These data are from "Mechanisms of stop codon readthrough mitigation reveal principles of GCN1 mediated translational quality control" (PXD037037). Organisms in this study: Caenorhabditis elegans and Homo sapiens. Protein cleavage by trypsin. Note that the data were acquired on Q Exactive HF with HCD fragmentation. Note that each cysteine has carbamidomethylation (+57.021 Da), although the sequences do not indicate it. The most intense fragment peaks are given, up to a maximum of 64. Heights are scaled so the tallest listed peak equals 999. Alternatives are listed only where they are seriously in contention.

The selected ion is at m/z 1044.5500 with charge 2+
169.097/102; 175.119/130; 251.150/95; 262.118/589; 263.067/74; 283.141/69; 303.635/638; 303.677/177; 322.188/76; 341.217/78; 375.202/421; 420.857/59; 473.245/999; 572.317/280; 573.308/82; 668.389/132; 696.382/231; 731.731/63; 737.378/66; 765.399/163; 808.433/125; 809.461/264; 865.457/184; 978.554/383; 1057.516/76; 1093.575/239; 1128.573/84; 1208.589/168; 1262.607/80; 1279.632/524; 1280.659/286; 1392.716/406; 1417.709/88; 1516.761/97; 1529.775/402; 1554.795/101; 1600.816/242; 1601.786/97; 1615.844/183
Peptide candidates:
* FNLLAHLADDLGHVVPNSR (firm)
Formula: C93H146N28O27
Theoretical neutral mass: 2087.0912 Da
Cleavages seen: 15 of 18
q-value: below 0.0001
Organism: Homo sapiens
Neutral mass: 2087.085 Da
Stretches of unproven order: F1-N2, P16-S18
Ion assignments:
m/z 473.245: y4
m/z 262.118: b2
m/z 1279.632: y12
m/z 375.202: b3
m/z 1392.716: y13
m/z 1529.775: y14
m/z 978.554: y9
m/z 1280.659: b12
m/z 572.317: y5
m/z 809.461: b7
m/z 1600.816: y15
m/z 1093.575: y10
m/z 696.382: b6
m/z 865.457: y8
m/z 1615.844: b15
m/z 1208.589: y11
m/z 765.399: y14++
m/z 668.389: a6
m/z 175.119: y1
m/z 808.433: y7
m/z 1516.761: b14
m/z 251.150: int HL
m/z 1417.709: b13
m/z 1262.607: y12-NH3
m/z 341.217: int NLL
m/z 322.188: int LAH